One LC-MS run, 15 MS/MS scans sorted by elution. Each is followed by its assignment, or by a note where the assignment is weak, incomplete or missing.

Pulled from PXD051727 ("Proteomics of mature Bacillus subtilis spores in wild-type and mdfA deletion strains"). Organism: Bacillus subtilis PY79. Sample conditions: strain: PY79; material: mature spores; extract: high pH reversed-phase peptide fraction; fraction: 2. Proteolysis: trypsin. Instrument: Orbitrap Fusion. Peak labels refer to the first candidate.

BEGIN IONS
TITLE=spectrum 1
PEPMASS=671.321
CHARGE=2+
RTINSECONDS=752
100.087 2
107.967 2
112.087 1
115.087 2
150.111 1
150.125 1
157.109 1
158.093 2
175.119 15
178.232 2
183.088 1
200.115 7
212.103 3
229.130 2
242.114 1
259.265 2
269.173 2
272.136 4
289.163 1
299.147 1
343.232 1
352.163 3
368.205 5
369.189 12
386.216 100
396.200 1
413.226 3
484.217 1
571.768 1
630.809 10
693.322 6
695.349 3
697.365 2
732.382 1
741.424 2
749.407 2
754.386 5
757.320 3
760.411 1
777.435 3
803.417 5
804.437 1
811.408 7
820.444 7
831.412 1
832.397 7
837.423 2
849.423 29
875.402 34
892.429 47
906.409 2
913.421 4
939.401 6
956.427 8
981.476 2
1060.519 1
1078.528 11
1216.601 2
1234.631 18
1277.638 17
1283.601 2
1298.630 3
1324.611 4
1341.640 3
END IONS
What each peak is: no assignments
Plausible peptides: no reliable match

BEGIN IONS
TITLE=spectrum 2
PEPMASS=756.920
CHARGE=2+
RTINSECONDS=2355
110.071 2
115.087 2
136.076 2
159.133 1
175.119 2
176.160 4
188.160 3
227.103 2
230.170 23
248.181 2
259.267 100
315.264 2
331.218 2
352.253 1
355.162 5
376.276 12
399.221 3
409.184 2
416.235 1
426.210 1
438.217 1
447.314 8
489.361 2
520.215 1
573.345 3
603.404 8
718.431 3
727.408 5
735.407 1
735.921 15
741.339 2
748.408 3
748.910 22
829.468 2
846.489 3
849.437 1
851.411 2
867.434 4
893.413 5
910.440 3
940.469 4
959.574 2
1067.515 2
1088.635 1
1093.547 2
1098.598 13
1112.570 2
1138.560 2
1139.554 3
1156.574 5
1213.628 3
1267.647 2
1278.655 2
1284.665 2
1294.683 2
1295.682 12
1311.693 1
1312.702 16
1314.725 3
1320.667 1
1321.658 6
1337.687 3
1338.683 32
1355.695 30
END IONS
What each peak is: 376.276 is y1 +K(+229.16), 447.314 is y2 +A, 331.218 is b1 +(+229.16)-T, 573.345 is b3 +LE, 748.408 is precursor-NH3^2, 136.076 is imm. Y, 230.170 is cleaved tag
Plausible peptides:
  (+229.16)-TLEYSENAK(+229.16) 0.40

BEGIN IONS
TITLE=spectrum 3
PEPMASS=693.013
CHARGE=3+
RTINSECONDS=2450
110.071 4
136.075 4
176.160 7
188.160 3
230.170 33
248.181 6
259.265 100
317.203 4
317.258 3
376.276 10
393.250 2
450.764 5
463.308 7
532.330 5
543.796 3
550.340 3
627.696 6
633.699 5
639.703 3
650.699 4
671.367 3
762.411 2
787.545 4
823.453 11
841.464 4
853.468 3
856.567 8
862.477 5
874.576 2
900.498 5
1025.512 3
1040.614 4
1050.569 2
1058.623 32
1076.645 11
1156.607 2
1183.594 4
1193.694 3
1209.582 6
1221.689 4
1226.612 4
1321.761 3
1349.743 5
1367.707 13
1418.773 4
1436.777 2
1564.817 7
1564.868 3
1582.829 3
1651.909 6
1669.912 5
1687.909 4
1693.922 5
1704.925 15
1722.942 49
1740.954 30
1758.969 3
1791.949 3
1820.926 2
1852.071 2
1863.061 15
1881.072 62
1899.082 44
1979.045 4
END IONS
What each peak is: 376.276 is y1 +K(+229.16), 463.308 is y2 +S, 317.203 is b1 +(+229.16)-S, 787.545 is b3 +LK(+229.16), 1156.607 is b6 +S(+79.97)SD, 532.330 is y3-H3PO4, 823.453 is y5-H3PO4, 1025.512 is y7-H3PO4, 856.567 is b4-H3PO4, 1058.623 is b6-H3PO4, 1221.689 is b7-H3PO4, 1349.743 is b8-H3PO4, 136.075 is imm. Y, 230.170 is cleaved tag
Plausible peptides:
  (+229.16)-SLK(+229.16)S(+79.97)SDYQS(+79.97)SK(+229.16) 0.65
  (+229.16)-SLK(+229.16)SS(+79.97)DYQS(+79.97)SK(+229.16) 0.30
Same sequence; the site is what is uncertain.
Protein's organism: Bacillus subtilis

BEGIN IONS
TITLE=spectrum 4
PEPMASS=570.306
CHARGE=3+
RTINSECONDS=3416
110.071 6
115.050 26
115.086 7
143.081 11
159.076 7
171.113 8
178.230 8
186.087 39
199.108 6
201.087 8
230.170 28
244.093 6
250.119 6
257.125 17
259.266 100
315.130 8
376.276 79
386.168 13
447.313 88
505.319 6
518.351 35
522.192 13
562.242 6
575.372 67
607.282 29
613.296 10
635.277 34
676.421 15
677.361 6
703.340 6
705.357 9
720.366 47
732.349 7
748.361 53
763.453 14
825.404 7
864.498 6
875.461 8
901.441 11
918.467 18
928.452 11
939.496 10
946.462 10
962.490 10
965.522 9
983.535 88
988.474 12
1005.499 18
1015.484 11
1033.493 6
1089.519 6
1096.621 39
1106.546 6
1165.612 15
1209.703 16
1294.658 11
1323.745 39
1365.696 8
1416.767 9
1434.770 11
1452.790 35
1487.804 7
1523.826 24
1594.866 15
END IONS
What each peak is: no assignments
Plausible peptides: not identified

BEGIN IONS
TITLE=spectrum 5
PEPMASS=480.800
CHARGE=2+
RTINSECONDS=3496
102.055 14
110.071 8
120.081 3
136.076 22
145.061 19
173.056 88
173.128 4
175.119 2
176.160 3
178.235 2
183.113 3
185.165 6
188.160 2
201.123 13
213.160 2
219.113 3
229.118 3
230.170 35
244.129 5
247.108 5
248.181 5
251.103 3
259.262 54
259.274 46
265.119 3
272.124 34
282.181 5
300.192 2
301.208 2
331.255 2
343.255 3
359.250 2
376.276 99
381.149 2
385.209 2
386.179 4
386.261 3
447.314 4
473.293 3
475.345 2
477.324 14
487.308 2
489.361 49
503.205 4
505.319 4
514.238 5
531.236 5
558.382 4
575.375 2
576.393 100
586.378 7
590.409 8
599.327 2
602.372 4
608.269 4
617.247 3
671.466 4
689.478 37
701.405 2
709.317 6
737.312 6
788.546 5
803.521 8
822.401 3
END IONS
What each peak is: no assignments
Plausible peptides: no peptide assigned

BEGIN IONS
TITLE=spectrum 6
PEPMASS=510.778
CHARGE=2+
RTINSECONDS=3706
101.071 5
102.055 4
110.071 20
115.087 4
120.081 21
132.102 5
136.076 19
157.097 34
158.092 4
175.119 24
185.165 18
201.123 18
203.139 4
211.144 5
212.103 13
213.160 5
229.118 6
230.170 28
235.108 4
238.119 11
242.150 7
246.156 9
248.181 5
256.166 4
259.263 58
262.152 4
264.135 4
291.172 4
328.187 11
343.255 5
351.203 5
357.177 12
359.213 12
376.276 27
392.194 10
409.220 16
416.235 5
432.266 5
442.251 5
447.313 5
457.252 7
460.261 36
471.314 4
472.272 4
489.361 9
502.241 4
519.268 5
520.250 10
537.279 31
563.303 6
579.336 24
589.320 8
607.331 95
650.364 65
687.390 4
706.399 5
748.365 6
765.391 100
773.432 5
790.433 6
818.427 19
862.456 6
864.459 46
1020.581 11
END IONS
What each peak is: no assignments
Plausible peptides: unidentified

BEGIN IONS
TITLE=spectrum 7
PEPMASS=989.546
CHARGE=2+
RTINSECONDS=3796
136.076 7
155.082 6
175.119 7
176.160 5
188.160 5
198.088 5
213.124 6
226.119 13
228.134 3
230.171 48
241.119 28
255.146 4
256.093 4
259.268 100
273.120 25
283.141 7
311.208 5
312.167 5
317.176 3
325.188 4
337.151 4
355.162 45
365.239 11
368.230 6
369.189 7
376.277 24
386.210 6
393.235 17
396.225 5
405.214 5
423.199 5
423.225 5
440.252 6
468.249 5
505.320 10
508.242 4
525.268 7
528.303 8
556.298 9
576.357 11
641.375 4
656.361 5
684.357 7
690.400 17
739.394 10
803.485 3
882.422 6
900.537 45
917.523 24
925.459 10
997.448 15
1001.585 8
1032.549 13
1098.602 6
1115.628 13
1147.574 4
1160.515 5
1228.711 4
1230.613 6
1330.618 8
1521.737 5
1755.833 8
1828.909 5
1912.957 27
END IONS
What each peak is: no assignments
Plausible peptides: unassigned
A peptide near this m/z would explain some peaks: (+229.16)-YYQM(+15.99)DDYLGVVGPGR (2+), giving 175.119 is y1, 556.298 is b2, 641.375 is y7, 684.357 is b3, 917.523 is y9, 1032.549 is y10, 1147.574 is y11

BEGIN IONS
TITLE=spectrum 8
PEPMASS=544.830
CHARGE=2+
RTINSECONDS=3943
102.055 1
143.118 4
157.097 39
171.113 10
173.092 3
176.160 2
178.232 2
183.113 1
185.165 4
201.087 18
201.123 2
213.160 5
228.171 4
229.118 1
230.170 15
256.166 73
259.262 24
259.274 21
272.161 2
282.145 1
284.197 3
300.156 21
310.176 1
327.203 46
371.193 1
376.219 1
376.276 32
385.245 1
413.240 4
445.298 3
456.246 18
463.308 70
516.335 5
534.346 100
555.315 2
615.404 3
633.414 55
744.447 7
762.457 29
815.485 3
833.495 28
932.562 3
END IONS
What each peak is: no assignments
Plausible peptides: none found

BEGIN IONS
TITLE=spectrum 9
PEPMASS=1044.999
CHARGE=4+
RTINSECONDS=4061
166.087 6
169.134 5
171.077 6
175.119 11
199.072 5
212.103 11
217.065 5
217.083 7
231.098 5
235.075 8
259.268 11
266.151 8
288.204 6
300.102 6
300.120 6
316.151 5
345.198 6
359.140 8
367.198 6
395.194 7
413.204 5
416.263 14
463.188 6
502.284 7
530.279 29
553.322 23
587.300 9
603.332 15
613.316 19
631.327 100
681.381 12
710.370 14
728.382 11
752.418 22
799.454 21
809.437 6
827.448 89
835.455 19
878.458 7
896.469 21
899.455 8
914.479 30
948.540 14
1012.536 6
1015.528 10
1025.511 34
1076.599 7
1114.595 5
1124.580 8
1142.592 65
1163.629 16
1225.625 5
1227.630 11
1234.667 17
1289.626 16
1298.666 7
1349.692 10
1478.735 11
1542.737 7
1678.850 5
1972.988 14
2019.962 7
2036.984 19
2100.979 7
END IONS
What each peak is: no assignments
Plausible peptides: unassigned

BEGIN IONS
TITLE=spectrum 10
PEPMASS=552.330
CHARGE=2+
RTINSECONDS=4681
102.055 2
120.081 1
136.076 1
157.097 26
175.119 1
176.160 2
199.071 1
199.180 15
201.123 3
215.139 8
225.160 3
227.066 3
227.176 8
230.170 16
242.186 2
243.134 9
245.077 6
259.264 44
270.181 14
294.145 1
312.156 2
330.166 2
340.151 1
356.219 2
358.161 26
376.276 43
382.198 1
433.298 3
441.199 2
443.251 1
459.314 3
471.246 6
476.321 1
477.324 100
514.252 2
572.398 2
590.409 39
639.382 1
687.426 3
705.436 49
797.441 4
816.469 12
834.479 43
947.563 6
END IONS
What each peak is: 376.276 is y1 +K(+229.16), 243.134 is b2 +(+42.01)-VT, 356.219 is b3 +L, 443.251 is b4 +S, 215.139 is a2, 230.170 is cleaved tag
Plausible peptides:
  (+42.01)-VTLSDVAK(+229.16) 0.35

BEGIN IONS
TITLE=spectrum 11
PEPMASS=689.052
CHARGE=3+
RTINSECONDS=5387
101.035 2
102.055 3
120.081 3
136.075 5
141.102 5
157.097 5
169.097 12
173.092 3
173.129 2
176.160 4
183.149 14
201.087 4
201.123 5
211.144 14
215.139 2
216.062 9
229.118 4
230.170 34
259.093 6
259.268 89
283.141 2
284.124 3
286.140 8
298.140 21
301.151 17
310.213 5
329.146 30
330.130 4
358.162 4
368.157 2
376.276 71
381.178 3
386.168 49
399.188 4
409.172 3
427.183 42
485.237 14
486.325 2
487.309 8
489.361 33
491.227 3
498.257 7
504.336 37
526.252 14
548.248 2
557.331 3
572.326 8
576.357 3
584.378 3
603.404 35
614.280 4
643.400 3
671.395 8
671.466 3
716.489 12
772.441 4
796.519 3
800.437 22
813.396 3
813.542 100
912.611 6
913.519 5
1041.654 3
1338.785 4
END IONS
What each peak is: no assignments
Plausible peptides: unassigned

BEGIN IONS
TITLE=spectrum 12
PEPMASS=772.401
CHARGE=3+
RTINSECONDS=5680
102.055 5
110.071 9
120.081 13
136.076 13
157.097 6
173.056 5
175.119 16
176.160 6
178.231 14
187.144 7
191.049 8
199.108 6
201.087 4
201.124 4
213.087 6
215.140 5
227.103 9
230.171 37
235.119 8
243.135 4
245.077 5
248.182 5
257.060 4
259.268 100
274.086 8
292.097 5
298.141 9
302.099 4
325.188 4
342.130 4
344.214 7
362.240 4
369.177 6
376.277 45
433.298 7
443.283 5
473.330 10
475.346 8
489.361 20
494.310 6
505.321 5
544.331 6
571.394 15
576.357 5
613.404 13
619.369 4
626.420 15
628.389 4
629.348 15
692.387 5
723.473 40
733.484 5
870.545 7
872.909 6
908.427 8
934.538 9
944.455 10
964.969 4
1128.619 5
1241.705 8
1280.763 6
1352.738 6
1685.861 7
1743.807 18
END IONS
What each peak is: no assignments
Plausible peptides: not identified

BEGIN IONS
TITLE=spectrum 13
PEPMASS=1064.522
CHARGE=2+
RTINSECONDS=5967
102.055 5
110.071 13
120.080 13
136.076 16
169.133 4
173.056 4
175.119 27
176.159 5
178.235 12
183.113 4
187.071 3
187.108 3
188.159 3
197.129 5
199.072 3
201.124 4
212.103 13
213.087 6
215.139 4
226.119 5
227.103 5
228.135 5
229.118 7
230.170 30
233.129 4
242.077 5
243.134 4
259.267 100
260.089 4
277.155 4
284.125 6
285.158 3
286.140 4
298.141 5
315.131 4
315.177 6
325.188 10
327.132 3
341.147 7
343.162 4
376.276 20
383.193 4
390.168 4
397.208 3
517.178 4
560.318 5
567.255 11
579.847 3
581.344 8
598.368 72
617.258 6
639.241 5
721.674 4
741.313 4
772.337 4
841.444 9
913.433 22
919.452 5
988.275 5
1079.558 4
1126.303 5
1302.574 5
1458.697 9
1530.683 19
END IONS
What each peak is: no assignments
Plausible peptides: no confident match

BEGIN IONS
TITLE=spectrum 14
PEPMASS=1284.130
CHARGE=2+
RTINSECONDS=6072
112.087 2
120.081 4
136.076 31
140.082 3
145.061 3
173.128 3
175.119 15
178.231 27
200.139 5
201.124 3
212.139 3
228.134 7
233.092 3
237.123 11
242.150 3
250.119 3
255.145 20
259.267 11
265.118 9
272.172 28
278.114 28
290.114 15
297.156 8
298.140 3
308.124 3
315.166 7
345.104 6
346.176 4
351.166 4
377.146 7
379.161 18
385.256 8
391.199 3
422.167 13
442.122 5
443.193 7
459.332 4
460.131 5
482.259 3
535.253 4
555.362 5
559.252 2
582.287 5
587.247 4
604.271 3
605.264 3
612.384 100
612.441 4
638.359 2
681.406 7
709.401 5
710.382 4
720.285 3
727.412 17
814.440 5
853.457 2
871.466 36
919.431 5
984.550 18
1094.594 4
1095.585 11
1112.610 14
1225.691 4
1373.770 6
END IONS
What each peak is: no assignments
Plausible peptides: no reliable match

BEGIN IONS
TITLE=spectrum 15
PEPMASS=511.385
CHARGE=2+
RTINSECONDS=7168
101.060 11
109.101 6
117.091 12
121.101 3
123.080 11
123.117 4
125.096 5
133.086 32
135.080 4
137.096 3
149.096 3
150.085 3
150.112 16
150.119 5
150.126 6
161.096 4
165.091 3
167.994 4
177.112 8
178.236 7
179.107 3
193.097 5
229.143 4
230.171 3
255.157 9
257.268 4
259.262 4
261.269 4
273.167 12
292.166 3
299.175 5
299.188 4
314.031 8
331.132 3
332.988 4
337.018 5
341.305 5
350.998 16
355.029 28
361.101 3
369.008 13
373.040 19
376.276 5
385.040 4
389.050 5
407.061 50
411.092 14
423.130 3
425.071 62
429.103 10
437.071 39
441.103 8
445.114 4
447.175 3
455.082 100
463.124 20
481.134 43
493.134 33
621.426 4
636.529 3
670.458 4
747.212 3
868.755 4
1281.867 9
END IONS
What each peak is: no assignments
Plausible peptides: unassigned